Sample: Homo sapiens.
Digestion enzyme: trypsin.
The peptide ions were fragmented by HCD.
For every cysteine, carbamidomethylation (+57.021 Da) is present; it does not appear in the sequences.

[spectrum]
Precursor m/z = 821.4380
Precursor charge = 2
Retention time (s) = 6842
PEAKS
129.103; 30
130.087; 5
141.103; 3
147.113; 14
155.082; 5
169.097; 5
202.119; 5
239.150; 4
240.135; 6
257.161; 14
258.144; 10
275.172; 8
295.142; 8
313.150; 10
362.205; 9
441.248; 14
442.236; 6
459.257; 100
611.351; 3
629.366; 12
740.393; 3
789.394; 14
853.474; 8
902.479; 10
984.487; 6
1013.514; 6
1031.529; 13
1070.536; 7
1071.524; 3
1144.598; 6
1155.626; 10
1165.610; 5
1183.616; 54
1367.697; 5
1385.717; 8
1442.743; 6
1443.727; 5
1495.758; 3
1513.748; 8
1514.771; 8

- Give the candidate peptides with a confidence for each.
  KAGPGSLELCGLPSQK
Confidence in the match: confident

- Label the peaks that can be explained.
  459.26: y4+ | 1183.62: b12+ | 129.10: y1-H2O+ | 257.16: b3+ | 441.25: y4-H2O+ | 789.39: y7+ | 147.11: y1+ | 1031.53: y9+ | 629.37: y6+ | 902.48: y8+ | 313.15: int. PSQ | 1155.63: a12+ | 258.14: y2-NH3+ | 362.21: y3+ | 295.14: int. PSQ-H2O | 1385.72: y13+ | 1513.75: y15+ | 275.17: y2+ | 853.47: b9+ | 1070.54: b11+ | 1144.60: y10+ | 240.14: b3-NH3+ | 1442.74: y14+ | 1013.51: b10+ | 442.24: y4-NH3+ | 130.09: y1-NH3+ | 1165.61: b12-H2O+ | 1367.70: b14+ | 155.08: int. GP | 239.15: b3-H2O+ | 740.39: b8+ | 611.35: b7+ | 1495.76: b15+

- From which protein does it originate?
  Ribosomal RNA processing protein 1 homolog B (RRP1B, Q14684), residues 574 to 589.

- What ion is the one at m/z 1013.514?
  m/z 1013.514 corresponds to b10+, i.e. the first 10 residues (KAGPGSLELC), charge 1+.

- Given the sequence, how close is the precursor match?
  The mass error is +3.6 ppm, as the calculated m/z is 821.4351.